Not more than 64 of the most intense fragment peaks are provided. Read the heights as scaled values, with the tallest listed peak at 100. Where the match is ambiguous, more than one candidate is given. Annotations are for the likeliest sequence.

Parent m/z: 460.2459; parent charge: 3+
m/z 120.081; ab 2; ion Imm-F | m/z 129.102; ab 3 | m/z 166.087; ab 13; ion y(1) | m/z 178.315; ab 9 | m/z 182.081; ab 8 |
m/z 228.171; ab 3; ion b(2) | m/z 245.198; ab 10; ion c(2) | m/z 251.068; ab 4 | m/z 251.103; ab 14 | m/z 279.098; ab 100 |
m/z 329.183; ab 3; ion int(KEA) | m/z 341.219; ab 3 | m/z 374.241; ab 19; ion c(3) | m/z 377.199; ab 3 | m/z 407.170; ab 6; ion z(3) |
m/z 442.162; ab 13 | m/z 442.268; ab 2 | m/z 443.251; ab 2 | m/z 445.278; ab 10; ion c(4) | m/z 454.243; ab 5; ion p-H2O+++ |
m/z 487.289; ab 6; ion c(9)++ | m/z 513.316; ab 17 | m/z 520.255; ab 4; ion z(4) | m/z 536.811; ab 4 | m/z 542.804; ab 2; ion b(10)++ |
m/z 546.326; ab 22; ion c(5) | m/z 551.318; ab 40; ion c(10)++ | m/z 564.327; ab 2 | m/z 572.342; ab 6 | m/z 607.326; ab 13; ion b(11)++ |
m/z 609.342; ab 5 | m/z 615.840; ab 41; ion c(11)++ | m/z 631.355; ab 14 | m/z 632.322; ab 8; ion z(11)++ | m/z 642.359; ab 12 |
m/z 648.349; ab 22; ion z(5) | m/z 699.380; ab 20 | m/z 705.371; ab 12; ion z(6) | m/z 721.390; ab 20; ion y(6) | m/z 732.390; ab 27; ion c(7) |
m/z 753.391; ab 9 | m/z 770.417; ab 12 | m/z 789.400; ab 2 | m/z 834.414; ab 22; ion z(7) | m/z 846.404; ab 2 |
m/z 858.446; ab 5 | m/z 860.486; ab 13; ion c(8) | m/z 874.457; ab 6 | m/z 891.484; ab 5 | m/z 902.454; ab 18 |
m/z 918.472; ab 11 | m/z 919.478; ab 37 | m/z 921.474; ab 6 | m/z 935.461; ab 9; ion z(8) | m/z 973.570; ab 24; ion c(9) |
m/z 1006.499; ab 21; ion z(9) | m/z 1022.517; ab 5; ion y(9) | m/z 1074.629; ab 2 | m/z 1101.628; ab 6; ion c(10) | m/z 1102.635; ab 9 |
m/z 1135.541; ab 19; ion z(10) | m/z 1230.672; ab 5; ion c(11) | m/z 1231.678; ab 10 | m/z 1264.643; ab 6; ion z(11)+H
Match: VKEATEGKIQEF, 0.99
Chemical formula: C61H99N15O21
Theoretical neutral mass: 1377.7140 Da
Cleavages seen: 11 of 11
From protein: Alpha-2-antiplasmin (SERPINF2, P08697)
Species: Homo sapiens
Neutral mass: 1377.716 Da
Order not fixed by the main ion series: none

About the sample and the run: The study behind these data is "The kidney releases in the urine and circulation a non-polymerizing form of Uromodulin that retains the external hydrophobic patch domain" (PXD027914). Taxon: Homo sapiens. Conditions of this sample: method: Orbitrap Fusion Lumos, chymotrypsin digest, EThcD. Digested with chymotrypsin. MS/MS fragmentation: EThcD.